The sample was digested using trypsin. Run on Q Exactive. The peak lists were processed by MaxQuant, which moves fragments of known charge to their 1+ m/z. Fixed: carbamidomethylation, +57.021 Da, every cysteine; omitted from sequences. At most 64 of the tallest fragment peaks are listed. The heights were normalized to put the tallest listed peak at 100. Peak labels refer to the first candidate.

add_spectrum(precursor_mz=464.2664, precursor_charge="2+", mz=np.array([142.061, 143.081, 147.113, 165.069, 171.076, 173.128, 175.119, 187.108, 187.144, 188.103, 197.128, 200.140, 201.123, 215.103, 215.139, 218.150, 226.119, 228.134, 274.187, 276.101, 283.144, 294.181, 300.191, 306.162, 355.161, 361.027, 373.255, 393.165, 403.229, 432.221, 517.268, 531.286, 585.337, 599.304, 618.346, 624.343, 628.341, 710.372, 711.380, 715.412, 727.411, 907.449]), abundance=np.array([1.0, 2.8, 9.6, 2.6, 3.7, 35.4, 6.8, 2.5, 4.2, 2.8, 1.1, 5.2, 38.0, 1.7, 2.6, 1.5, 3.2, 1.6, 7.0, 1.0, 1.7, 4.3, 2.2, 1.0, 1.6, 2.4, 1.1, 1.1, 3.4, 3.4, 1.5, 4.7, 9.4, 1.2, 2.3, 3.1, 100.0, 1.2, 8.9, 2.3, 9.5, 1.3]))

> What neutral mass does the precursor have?
926.518 Da, i.e. (m/z − 1.00728) × 2.

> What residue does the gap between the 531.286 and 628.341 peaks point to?
Observed 97.055, residue mass 97.053, matched to proline (P).

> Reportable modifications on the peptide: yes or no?
No reportable modification.

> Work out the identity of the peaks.
y(1) +R: 175.119
y(2) +V: 274.187
y(3) +E: 403.229
y(4) +Q: 531.286
y(5) +P: 628.341
y(6) +V: 727.411
b(2) +SL: 201.123
b(3) +V: 300.191
y(5)-NH3++: 306.162
a(2): 173.128
int(VP): 197.128
int(PQ): 226.119
int(PQE): 355.161

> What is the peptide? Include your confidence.
1) SLVPQEVR: 0.99